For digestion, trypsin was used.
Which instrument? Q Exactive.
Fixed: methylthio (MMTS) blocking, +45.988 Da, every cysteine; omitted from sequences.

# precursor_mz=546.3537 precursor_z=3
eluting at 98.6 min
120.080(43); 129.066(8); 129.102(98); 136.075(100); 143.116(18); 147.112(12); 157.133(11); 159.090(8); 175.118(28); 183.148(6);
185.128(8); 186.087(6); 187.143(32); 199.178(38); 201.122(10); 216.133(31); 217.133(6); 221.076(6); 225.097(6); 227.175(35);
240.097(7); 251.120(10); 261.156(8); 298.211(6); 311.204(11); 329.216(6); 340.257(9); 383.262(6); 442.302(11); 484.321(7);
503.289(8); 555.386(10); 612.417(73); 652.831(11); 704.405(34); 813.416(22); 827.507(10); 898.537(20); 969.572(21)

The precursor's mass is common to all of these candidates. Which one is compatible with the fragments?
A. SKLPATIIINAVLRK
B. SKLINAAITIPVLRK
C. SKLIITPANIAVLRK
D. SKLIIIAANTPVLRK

Candidate D. A count of matched b and y ions gives 3 for A, 5 for B, 5 for C and 9 for D.

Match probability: 0.99
Peak annotations:
y1+: 147.112
y5+: 612.417
y7+: 827.507
y8+: 898.537
y9+: 969.572
b2+: 216.133
b3+: 329.216
b4+: 442.302
b5+: 555.386
y1-H2O+: 129.102
b3-H2O+: 311.204
internal IIA: 298.211
internal LII: 340.257